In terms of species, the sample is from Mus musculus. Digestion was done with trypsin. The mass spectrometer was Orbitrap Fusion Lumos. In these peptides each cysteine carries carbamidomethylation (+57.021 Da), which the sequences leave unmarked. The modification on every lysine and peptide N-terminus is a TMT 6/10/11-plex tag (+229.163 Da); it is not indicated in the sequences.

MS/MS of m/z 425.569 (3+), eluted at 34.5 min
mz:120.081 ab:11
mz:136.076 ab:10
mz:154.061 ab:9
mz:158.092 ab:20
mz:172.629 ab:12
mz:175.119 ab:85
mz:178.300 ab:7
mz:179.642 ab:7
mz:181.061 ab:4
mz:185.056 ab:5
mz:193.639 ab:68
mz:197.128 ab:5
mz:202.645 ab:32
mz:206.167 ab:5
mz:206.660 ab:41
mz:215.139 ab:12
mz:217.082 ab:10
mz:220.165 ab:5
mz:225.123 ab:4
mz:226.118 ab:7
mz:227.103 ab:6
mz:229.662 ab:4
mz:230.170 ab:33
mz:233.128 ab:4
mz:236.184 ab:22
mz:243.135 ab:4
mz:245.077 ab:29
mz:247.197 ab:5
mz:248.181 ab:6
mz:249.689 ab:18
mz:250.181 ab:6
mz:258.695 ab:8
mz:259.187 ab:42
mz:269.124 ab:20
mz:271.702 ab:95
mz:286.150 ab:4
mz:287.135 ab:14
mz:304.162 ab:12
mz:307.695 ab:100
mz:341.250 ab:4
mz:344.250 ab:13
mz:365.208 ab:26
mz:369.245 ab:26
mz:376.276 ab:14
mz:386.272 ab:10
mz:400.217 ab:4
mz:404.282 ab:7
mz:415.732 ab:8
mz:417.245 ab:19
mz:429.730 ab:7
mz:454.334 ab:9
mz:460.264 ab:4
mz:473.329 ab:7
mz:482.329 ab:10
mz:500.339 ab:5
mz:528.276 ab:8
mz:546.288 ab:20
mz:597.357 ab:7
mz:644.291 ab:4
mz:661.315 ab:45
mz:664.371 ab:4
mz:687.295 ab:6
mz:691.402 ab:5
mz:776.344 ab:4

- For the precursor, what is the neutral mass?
  1273.685 Da, where the mass equals 3 times (m/z − 1.00728).

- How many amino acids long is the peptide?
  It has 8 residues.

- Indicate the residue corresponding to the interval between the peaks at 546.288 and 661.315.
  A gap of 115.027 fits aspartate (D), residue mass 115.027.

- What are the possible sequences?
  RIN(deam)DEIER
Conf.: 99%
Runners-up: none

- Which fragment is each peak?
  175.119 y1
304.162 y2
417.245 y3
546.288 y4
661.315 y5
776.344 y6
386.272 b1
193.639 b1^2+
250.181 b2^2+
307.695 b3^2+
365.208 b4^2+
429.730 b5^2+
158.092 y1-17
286.150 y2-18
287.135 y2-17
400.217 y3-17
528.276 y4-18
644.291 y5-17
482.329 b2-17
597.357 b3-17
215.139 internal-EI-28
217.082 internal-DE-28
225.123 internal-EI-18
243.135 internal-EI
245.077 internal-DE
230.170 whole tag

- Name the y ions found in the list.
  y1, y2, y3, y4, y5 and y6.

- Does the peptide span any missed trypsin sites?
  1, C-terminal to R1.

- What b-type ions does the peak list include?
  b1, b2, b3, b4 and b5.